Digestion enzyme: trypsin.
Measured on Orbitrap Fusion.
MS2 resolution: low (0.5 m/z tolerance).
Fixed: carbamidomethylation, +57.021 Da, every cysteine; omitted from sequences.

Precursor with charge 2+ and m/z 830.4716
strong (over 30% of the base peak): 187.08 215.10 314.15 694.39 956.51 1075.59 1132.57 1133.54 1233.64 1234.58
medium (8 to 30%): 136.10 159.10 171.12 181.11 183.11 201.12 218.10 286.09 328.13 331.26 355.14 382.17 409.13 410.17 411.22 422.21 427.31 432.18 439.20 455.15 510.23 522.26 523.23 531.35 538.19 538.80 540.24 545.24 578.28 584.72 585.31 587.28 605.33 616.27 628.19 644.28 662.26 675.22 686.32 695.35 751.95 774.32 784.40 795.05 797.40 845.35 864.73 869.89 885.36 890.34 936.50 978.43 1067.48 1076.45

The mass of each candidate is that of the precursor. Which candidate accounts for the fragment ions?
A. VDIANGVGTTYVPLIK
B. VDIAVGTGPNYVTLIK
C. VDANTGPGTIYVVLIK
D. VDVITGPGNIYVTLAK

VDVITGPGNIYVTLAK, labeled D. Ion types: b and y; matched: 2 for A, 2 for B, 2 for C and 14 for D.

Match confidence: 99%
Peaks accounted for:
y2 218.10
y3 331.26
y4 432.18
y5 531.35
y6 694.39
y9 978.43
y10 1075.59
y11 1132.57
y12 1233.64
b2 215.10
b3 314.15
b4 427.31
b6 585.31
y2-NH3 201.12
b4-H2O 409.13
b5-H2O 510.23
a2 187.08
a3 286.09
Y immonium 136.10
y6 iso1 695.35
y10 iso1 1076.45
y12 iso1 1234.58